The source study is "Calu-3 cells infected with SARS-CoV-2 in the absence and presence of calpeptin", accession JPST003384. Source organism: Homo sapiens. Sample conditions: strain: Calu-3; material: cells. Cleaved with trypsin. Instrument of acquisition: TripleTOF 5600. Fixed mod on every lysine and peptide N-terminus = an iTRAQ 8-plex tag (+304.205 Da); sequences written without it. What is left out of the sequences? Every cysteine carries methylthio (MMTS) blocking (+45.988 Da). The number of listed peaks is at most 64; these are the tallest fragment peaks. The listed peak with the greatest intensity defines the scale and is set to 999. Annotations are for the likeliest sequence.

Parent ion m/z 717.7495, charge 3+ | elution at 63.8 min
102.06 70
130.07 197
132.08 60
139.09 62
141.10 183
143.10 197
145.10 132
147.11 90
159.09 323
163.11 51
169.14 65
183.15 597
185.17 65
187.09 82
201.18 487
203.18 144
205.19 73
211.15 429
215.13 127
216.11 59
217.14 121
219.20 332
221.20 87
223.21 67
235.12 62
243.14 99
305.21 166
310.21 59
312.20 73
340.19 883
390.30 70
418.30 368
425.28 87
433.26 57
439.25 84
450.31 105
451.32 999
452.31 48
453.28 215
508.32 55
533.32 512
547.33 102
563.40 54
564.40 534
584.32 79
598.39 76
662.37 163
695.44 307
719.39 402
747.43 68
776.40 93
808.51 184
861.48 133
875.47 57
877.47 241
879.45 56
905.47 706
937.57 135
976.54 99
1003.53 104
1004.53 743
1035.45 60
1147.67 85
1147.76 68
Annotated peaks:
- y1 +K, 451.32
- y2 +I, 564.40
- y3 +M, 695.44
- y5 +EI, 937.57
- b1 +L, 418.30
- b2 +D, 533.32
- b3 +E, 662.37
- b4 +G, 719.39
- b5 +W, 905.47
- b6 +V, 1004.53
- a1, 390.30
- a5, 877.47
- a6, 976.54
- internal-PL-28, 183.15
- internal-PL, 211.15
- internal-VPL, 310.21
- immonium E, 102.06
- immonium W, 159.09
- tag ion, 305.21
Plausible peptides:
1) LDEGWVPLEIMIK (near certain, 99%)
Modified residues: only the fixed ones
Elemental formula: C86[13C]14H163N21[15N]2O26S
Mass error: -0.2 ppm
Intensity explained: 55%
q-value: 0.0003
Source protein: Lupus La protein (SSB, P05455)
Protein positions: 42-54
Taxon: Homo sapiens
Neutral mass: 2150.227 Da
Stretches of unproven order: P7-L8, E9-I10